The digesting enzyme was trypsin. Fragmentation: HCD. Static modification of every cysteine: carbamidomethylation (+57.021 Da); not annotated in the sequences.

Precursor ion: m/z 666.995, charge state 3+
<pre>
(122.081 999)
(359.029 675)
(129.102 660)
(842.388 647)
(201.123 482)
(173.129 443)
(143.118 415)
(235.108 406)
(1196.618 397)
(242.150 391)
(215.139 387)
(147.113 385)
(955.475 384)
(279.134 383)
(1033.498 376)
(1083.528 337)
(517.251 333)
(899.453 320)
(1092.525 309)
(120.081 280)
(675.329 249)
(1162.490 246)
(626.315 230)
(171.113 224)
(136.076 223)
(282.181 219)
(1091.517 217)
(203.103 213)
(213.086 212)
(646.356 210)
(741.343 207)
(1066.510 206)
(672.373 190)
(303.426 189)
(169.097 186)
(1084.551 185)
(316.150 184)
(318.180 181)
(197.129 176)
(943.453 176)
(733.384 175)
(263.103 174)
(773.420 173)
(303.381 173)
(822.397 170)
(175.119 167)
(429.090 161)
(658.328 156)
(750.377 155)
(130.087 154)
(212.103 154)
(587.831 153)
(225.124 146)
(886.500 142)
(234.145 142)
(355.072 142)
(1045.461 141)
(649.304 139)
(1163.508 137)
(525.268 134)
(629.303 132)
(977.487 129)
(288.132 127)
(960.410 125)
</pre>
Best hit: IPAIKPDEN[Deamidated]GDDSGASAAAAK [medium]
Labelled peaks:
ion	m/z
y1-H2O+	129.102
y1-NH3+	130.087
y1+	147.113
y2-NH3+	201.123
b3+	282.181
y20+++	629.303
y8+	646.356
y9+	733.384
b15++	741.343
y20++	943.453